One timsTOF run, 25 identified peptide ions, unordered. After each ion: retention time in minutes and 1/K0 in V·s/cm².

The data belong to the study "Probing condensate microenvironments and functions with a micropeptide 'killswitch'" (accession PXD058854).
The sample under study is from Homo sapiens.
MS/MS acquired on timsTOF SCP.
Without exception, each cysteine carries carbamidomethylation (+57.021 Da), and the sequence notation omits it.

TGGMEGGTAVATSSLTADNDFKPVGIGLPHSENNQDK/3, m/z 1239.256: 40.3 min, 1/K0 1.257
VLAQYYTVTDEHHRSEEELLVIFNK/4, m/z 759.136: 44.0 min, 1/K0 0.961
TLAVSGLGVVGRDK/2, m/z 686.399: 31.4 min, 1/K0 1.039
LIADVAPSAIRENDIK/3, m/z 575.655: 32.9 min, 1/K0 0.900
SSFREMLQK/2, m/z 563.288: 22.6 min, 1/K0 0.854
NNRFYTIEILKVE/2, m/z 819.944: 42.9 min, 1/K0 1.060
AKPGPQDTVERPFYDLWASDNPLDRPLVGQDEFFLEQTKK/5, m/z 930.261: 54.4 min, 1/K0 1.105
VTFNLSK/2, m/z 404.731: 25.8 min, 1/K0 0.736
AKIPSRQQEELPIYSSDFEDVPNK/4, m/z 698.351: 35.6 min, 1/K0 0.952
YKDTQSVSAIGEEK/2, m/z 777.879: 16.4 min, 1/K0 1.025
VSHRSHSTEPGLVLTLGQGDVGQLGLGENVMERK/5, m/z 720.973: 42.2 min, 1/K0 0.998
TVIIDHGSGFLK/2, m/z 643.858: 30.8 min, 1/K0 0.979
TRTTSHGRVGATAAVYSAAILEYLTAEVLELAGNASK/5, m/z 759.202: 63.9 min, 1/K0 1.091
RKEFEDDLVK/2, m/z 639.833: 18.3 min, 1/K0 0.926
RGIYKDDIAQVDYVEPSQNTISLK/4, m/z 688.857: 36.4 min, 1/K0 0.943
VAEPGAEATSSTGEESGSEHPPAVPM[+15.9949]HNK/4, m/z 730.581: 17.5 min, 1/K0 0.904
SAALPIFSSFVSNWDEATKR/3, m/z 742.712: 59.2 min, 1/K0 0.957
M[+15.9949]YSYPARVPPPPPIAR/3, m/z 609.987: 32.5 min, 1/K0 0.891
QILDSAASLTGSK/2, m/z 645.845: 30.6 min, 1/K0 0.942
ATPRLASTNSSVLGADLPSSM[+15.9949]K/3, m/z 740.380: 32.1 min, 1/K0 0.915
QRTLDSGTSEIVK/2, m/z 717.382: 18.4 min, 1/K0 0.989
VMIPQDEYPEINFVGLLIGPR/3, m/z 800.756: 63.2 min, 1/K0 1.069
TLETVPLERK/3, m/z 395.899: 22.2 min, 1/K0 0.709
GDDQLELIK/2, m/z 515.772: 31.0 min, 1/K0 0.850
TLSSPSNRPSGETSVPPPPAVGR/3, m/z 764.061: 24.9 min, 1/K0 0.888